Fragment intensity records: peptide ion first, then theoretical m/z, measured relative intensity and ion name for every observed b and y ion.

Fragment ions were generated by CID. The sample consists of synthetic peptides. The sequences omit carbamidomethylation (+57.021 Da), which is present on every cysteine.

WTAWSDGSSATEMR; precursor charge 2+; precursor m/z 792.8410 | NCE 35
mz: 288.134, int: 7 "b2"
mz: 306.159, int: 12 "y2"
mz: 359.171, int: 5 "b3"
mz: 435.202, int: 12 "y3"
mz: 477.203, int: 2 "y9²⁺"
mz: 520.719, int: 4 "y10²⁺"
mz: 536.250, int: 21 "y4"
mz: 545.251, int: 15 "b4"
mz: 607.287, int: 15 "y5"
mz: 632.283, int: 7 "b5"
mz: 649.278, int: 13 "y12²⁺"
mz: 694.319, int: 35 "y6"
mz: 699.801, int: 6 "y13²⁺"
mz: 747.310, int: 31 "b6"
mz: 781.351, int: 21 "y7"
mz: 804.331, int: 4 "b7"
mz: 838.372, int: 42 "y8"
mz: 891.363, int: 12 "b8"
mz: 953.399, int: 34 "y9"
mz: 978.395, int: 4 "b9"
mz: 1040.431, int: 100 "y10"
mz: 1049.432, int: 6 "b10"
mz: 1150.480, int: 5 "b11"
mz: 1226.511, int: 42 "y11"
mz: 1279.523, int: 8 "b12"
mz: 1297.548, int: 48 "y12"
mz: 1398.595, int: 4 "y13"
mz: 1410.563, int: 3 "b13"

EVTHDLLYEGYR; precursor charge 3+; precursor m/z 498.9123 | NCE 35
mz: 175.119, int: 3 "y1"
mz: 198.106, int: 1 "y3²⁺"
mz: 229.118, int: 1 "b2"
mz: 234.116, int: 1 "b4²⁺"
mz: 262.627, int: 7 "y4²⁺"
mz: 291.630, int: 1 "b5²⁺"
mz: 330.166, int: 1 "b3"
mz: 338.182, int: 7 "y2"
mz: 344.158, int: 78 "y5²⁺"
mz: 348.172, int: 2 "b6²⁺"
mz: 395.204, int: 100 "y3"
mz: 400.701, int: 10 "y6²⁺"
mz: 404.714, int: 18 "b7²⁺"
mz: 457.243, int: 1 "y7²⁺"
mz: 467.225, int: 6 "b4"
mz: 486.245, int: 26 "b8²⁺"
mz: 524.246, int: 68 "y4"
mz: 550.767, int: 14 "b9²⁺"
mz: 579.277, int: 3 "b10²⁺"
mz: 582.252, int: 1 "b5"
mz: 583.285, int: 1 "y9²⁺"
mz: 633.809, int: 8 "y10²⁺"
mz: 660.809, int: 1 "b11²⁺"
mz: 683.344, int: 1 "y11²⁺"
mz: 687.310, int: 65 "y5"
mz: 695.336, int: 7 "b6"
mz: 800.394, int: 4 "y6"
mz: 808.420, int: 16 "b7"
mz: 913.478, int: 1 "y7"
mz: 971.483, int: 2 "b8"
mz: 1028.505, int: 1 "y8"
mz: 1157.547, int: 1 "b10"

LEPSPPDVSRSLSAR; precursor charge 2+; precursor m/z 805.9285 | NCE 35
mz: 243.134, int: 1 "b2"
mz: 246.156, int: 1 "y2"
mz: 333.188, int: 1 "y3"
mz: 340.187, int: 1 "b3"
mz: 388.722, int: 1 "y7²⁺"
mz: 427.219, int: 1 "b4"
mz: 438.257, int: 9 "y8²⁺"
mz: 446.272, int: 1 "y4"
mz: 495.770, int: 1 "y9²⁺"
mz: 524.271, int: 1 "b5"
mz: 533.304, int: 2 "y5"
mz: 539.780, int: 1 "b10²⁺"
mz: 544.296, int: 1 "y10²⁺"
mz: 592.823, int: 13 "y11²⁺"
mz: 621.324, int: 1 "b6"
mz: 636.339, int: 2 "y12²⁺"
mz: 639.838, int: 1 "b12²⁺"
mz: 683.354, int: 2 "b13²⁺"
mz: 684.865, int: 100 "y13²⁺"
mz: 689.405, int: 1 "y6"
mz: 736.351, int: 2 "b7"
mz: 749.386, int: 2 "y14²⁺"
mz: 776.437, int: 2 "y7"
mz: 835.420, int: 1 "b8"
mz: 875.506, int: 9 "y8"
mz: 922.452, int: 1 "b9"
mz: 990.533, int: 1 "y9"
mz: 1078.553, int: 1 "b10"
mz: 1087.585, int: 1 "y10"
mz: 1165.585, int: 1 "b11"
mz: 1184.638, int: 1 "y11"
mz: 1271.670, int: 1 "y12"
mz: 1278.669, int: 1 "b12"
mz: 1365.701, int: 1 "b13"
mz: 1368.723, int: 1 "y13"
mz: 1436.738, int: 2 "b14"

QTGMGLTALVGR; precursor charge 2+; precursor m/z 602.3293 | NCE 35
mz: 175.119, int: 2 "y1"
mz: 230.114, int: 7 "b2"
mz: 232.140, int: 38 "y2"
mz: 287.135, int: 3 "b3"
mz: 331.209, int: 36 "y3"
mz: 365.235, int: 1 "y7²⁺"
mz: 418.175, int: 9 "b4"
mz: 444.293, int: 37 "y4"
mz: 459.265, int: 8 "y9²⁺"
mz: 475.197, int: 3 "b5"
mz: 487.776, int: 4 "y10²⁺"
mz: 515.330, int: 42 "y5"
mz: 538.300, int: 5 "y11²⁺"
mz: 588.281, int: 5 "b6"
mz: 616.378, int: 100 "y6"
mz: 689.329, int: 3 "b7"
mz: 729.462, int: 17 "y7"
mz: 760.366, int: 3 "b8"
mz: 786.483, int: 67 "y8"
mz: 873.450, int: 5 "b9"
mz: 917.524, int: 8 "y9"
mz: 972.518, int: 8 "b10"
mz: 974.545, int: 34 "y10"
mz: 1029.540, int: 4 "b11"
mz: 1075.593, int: 3 "y11"

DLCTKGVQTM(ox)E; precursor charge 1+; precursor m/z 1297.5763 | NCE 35
mz: 389.149, int: 4 "b3"
mz: 396.144, int: 4 "y3"
mz: 490.197, int: 9 "b4"
mz: 524.202, int: 3 "y4"
mz: 618.292, int: 7 "b5"
mz: 623.271, int: 1 "y5"
mz: 675.313, int: 16 "b6"
mz: 680.292, int: 9 "y6"
mz: 774.381, int: 100 "b7"
mz: 808.387, int: 23 "y7"
mz: 902.440, int: 51 "b8"
mz: 909.435, int: 27 "y8"
mz: 1003.488, int: 38 "b9"
mz: 1069.465, int: 39 "y9"
mz: 1150.523, int: 26 "b10"
mz: 1182.549, int: 78 "y10"

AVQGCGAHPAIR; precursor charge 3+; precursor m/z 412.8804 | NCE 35
mz: 171.113, int: 12 "b2"
mz: 175.119, int: 1 "y1"
mz: 228.650, int: 1 "y4²⁺"
mz: 288.203, int: 1 "y2"
mz: 297.180, int: 1 "y5²⁺"
mz: 299.171, int: 8 "b3"
mz: 332.698, int: 1 "y6²⁺"
mz: 356.193, int: 50 "b4"
mz: 359.240, int: 1 "y3"
mz: 361.209, int: 3 "y7²⁺"
mz: 391.174, int: 1 "b8²⁺"
mz: 439.701, int: 1 "b9²⁺"
mz: 441.224, int: 2 "y8²⁺"
mz: 456.293, int: 1 "y4"
mz: 469.735, int: 51 "y9²⁺"
mz: 475.219, int: 1 "b10²⁺"
mz: 516.224, int: 1 "b5"
mz: 531.761, int: 1 "b11²⁺"
mz: 533.764, int: 100 "y10²⁺"
mz: 573.245, int: 1 "b6"
mz: 583.298, int: 1 "y11²⁺"
mz: 593.352, int: 1 "y5"
mz: 644.282, int: 1 "b7"
mz: 664.389, int: 1 "y6"
mz: 721.410, int: 1 "y7"

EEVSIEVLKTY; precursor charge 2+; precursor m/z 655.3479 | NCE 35
mz: 182.081, int: 1 "y1"
mz: 259.092, int: 8 "b2"
mz: 283.129, int: 82 "y2"
mz: 312.192, int: 8 "y5²⁺"
mz: 358.161, int: 8 "b3"
mz: 411.224, int: 100 "y3"
mz: 433.255, int: 1 "y7²⁺"
mz: 445.193, int: 3 "b4"
mz: 476.771, int: 3 "y8²⁺"
mz: 514.287, int: 4 "b9²⁺"
mz: 524.308, int: 55 "y4"
mz: 526.305, int: 4 "y9²⁺"
mz: 558.277, int: 9 "b5"
mz: 564.811, int: 33 "b10²⁺"
mz: 590.827, int: 2 "y10²⁺"
mz: 623.376, int: 38 "y5"
mz: 687.320, int: 8 "b6"
mz: 752.419, int: 61 "y6"
mz: 786.388, int: 19 "b7"
mz: 865.503, int: 12 "y7"
mz: 899.472, int: 54 "b8"
mz: 952.535, int: 29 "y8"
mz: 1027.567, int: 68 "b9"
mz: 1051.603, int: 13 "y9"
mz: 1128.615, int: 23 "b10"
mz: 1180.646, int: 1 "y10"

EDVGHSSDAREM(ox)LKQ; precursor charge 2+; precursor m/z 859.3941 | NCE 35
mz: 275.171, int: 1 "y2"
mz: 344.145, int: 1 "b3"
mz: 388.255, int: 1 "y3"
mz: 401.167, int: 1 "b4"
mz: 414.162, int: 1 "b8²⁺"
mz: 535.291, int: 1 "y4"
mz: 538.226, int: 4 "b5"
mz: 547.269, int: 2 "y9²⁺"
mz: 590.785, int: 1 "y10²⁺"
mz: 625.258, int: 3 "b6"
mz: 659.314, int: 2 "y11²⁺"
mz: 664.333, int: 11 "y5"
mz: 665.770, int: 2 "b12²⁺"
mz: 687.825, int: 5 "y12²⁺"
mz: 712.290, int: 4 "b7"
mz: 722.312, int: 5 "b13²⁺"
mz: 737.359, int: 49 "y13²⁺"
mz: 786.360, int: 39 "b14²⁺"
mz: 820.435, int: 3 "y6"
mz: 827.317, int: 100 "b8"
mz: 891.472, int: 15 "y7"
mz: 898.354, int: 1 "b9"
mz: 1006.499, int: 1 "y8"
mz: 1054.455, int: 2 "b10"
mz: 1093.531, int: 3 "y9"
mz: 1180.563, int: 6 "y10"
mz: 1183.497, int: 1 "b11"
mz: 1317.622, int: 1 "y11"
mz: 1330.533, int: 1 "b12"
mz: 1374.643, int: 1 "y12"
mz: 1443.617, int: 1 "b13"
mz: 1571.712, int: 1 "b14"

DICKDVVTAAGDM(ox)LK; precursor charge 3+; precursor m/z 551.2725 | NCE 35
mz: 204.120, int: 1 "y3²⁺"
mz: 229.118, int: 4 "b2"
mz: 259.126, int: 1 "b4²⁺"
mz: 260.197, int: 4 "y2"
mz: 290.144, int: 1 "y5²⁺"
mz: 316.639, int: 1 "b5²⁺"
mz: 325.663, int: 4 "y6²⁺"
mz: 361.181, int: 7 "y7²⁺"
mz: 366.173, int: 3 "b6²⁺"
mz: 389.149, int: 3 "b3"
mz: 407.232, int: 4 "y3"
mz: 411.705, int: 37 "y8²⁺"
mz: 415.707, int: 10 "b7²⁺"
mz: 461.239, int: 8 "y9²⁺"
mz: 466.231, int: 29 "b8²⁺"
mz: 501.750, int: 59 "b9²⁺"
mz: 510.773, int: 9 "y10²⁺"
mz: 517.244, int: 14 "b4"
mz: 522.259, int: 16 "y4"
mz: 565.779, int: 9 "b11²⁺"
mz: 568.287, int: 5 "y11²⁺"
mz: 579.281, int: 100 "y5"
mz: 632.271, int: 9 "b5"
mz: 632.334, int: 9 "y12²⁺"
mz: 650.318, int: 58 "y6"
mz: 696.810, int: 42 "b13²⁺"
mz: 712.350, int: 17 "y13²⁺"
mz: 721.355, int: 19 "y7"
mz: 731.339, int: 13 "b6"
mz: 753.352, int: 35 "b14²⁺"
mz: 768.892, int: 3 "y14²⁺"
mz: 822.403, int: 13 "y8"
mz: 830.408, int: 21 "b7"
mz: 921.471, int: 1 "y9"
mz: 931.455, int: 7 "b8"
mz: 1002.492, int: 2 "b9"
mz: 1020.539, int: 1 "y10"
mz: 1073.530, int: 1 "b10"
mz: 1135.566, int: 1 "y11"
mz: 1245.578, int: 1 "b12"
mz: 1263.661, int: 1 "y12"

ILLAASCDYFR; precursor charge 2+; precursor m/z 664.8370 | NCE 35
mz: 227.175, int: 19 "b2"
mz: 322.187, int: 12 "y2"
mz: 340.259, int: 20 "b3"
mz: 411.297, int: 17 "b4"
mz: 424.174, int: 1 "y6²⁺"
mz: 459.692, int: 2 "y7²⁺"
mz: 482.334, int: 29 "b5"
mz: 485.251, int: 7 "y3"
mz: 495.211, int: 1 "y8²⁺"
mz: 551.753, int: 100 "y9²⁺"
mz: 569.366, int: 8 "b6"
mz: 600.278, int: 12 "y4"
mz: 608.295, int: 10 "y10²⁺"
mz: 729.396, int: 5 "b7"
mz: 760.308, int: 33 "y5"
mz: 844.423, int: 7 "b8"
mz: 847.340, int: 95 "y6"
mz: 918.377, int: 86 "y7"
mz: 989.415, int: 69 "y8"
mz: 1007.487, int: 13 "b9"
mz: 1102.499, int: 51 "y9"
mz: 1154.555, int: 7 "b10"
mz: 1215.583, int: 1 "y10"

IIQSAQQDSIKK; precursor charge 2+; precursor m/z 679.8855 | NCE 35
mz: 227.175, int: 11 "b2"
mz: 275.208, int: 10 "y2"
mz: 355.234, int: 15 "b3"
mz: 388.292, int: 4 "y3"
mz: 423.738, int: 1 "y7²⁺"
mz: 442.266, int: 5 "b4"
mz: 459.256, int: 2 "y8²⁺"
mz: 475.324, int: 35 "y4"
mz: 502.772, int: 7 "y9²⁺"
mz: 513.303, int: 6 "b5"
mz: 566.801, int: 73 "y10²⁺"
mz: 590.351, int: 17 "y5"
mz: 623.344, int: 43 "y11²⁺"
mz: 641.362, int: 9 "b6"
mz: 718.409, int: 21 "y6"
mz: 769.420, int: 4 "b7"
mz: 846.468, int: 38 "y7"
mz: 884.447, int: 12 "b8"
mz: 917.505, int: 37 "y8"
mz: 971.479, int: 4 "b9"
mz: 1004.537, int: 100 "y9"
mz: 1084.563, int: 7 "b10"
mz: 1132.596, int: 41 "y10"
mz: 1212.658, int: 2 "b11"
mz: 1245.680, int: 1 "y11"

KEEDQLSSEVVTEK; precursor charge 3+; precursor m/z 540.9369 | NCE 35
mz: 189.105, int: 1 "y3²⁺"
mz: 251.611, int: 1 "b4²⁺"
mz: 258.145, int: 4 "b2"
mz: 276.155, int: 8 "y2"
mz: 288.174, int: 7 "y5²⁺"
mz: 315.640, int: 8 "b5²⁺"
mz: 352.695, int: 5 "y6²⁺"
mz: 372.182, int: 45 "b6²⁺"
mz: 377.203, int: 100 "y3"
mz: 387.187, int: 4 "b3"
mz: 396.211, int: 30 "y7²⁺"
mz: 415.698, int: 83 "b7²⁺"
mz: 439.727, int: 60 "y8²⁺"
mz: 459.214, int: 9 "b8²⁺"
mz: 476.271, int: 86 "y4"
mz: 496.269, int: 22 "y9²⁺"
mz: 502.214, int: 8 "b4"
mz: 523.735, int: 84 "b9²⁺"
mz: 560.298, int: 4 "y10²⁺"
mz: 573.270, int: 89 "b10²⁺"
mz: 575.340, int: 75 "y5"
mz: 622.804, int: 98 "b11²⁺"
mz: 630.273, int: 65 "b5"
mz: 673.328, int: 19 "b12²⁺"
mz: 682.333, int: 1 "y12²⁺"
mz: 704.383, int: 74 "y6"
mz: 737.849, int: 24 "b13²⁺"
mz: 743.357, int: 47 "b6"
mz: 746.854, int: 17 "y13²⁺"
mz: 791.415, int: 81 "y7"
mz: 830.389, int: 23 "b7"
mz: 878.447, int: 58 "y8"
mz: 917.421, int: 3 "b8"
mz: 991.531, int: 4 "y9"
mz: 1046.464, int: 7 "b9"
mz: 1145.532, int: 3 "b10"
mz: 1234.616, int: 1 "y11"

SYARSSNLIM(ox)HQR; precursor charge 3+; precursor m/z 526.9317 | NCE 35
mz: 175.119, int: 6 "y1"
mz: 220.622, int: 5 "y3²⁺"
mz: 239.624, int: 1 "b4²⁺"
mz: 251.103, int: 7 "b2"
mz: 283.140, int: 1 "b5²⁺"
mz: 294.140, int: 10 "y4²⁺"
mz: 303.178, int: 21 "y2"
mz: 322.140, int: 1 "b3"
mz: 350.682, int: 17 "y5²⁺"
mz: 383.678, int: 7 "b7²⁺"
mz: 407.224, int: 10 "y6²⁺"
mz: 440.220, int: 70 "b8²⁺"
mz: 440.236, int: 70 "y3"
mz: 464.245, int: 3 "y7²⁺"
mz: 478.241, int: 9 "b4"
mz: 496.762, int: 19 "b9²⁺"
mz: 551.277, int: 3 "y9²⁺"
mz: 565.273, int: 1 "b5"
mz: 570.279, int: 6 "b10²⁺"
mz: 587.272, int: 100 "y4"
mz: 629.328, int: 10 "y10²⁺"
mz: 638.809, int: 16 "b11²⁺"
mz: 652.305, int: 5 "b6"
mz: 664.846, int: 41 "y11²⁺"
mz: 700.356, int: 28 "y5"
mz: 702.838, int: 14 "b12²⁺"
mz: 746.378, int: 6 "y12²⁺"
mz: 766.348, int: 28 "b7"
mz: 813.440, int: 4 "y6"
mz: 879.432, int: 73 "b8"
mz: 927.483, int: 1 "y7"
mz: 992.516, int: 10 "b9"
mz: 1101.547, int: 1 "y9"
mz: 1139.551, int: 7 "b10"
mz: 1276.610, int: 1 "b11"

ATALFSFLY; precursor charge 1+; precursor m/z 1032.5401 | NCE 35
mz: 295.165, int: 1 "y2"
mz: 357.213, int: 1 "b4"
mz: 442.234, int: 2 "y3"
mz: 504.282, int: 1 "b5"
mz: 529.266, int: 1 "y4"
mz: 591.314, int: 3 "b6"
mz: 676.334, int: 4 "y5"
mz: 738.382, int: 8 "b7"
mz: 789.418, int: 3 "y6"
mz: 851.466, int: 100 "b8"
mz: 860.455, int: 1 "y7"
mz: 961.503, int: 1 "y8"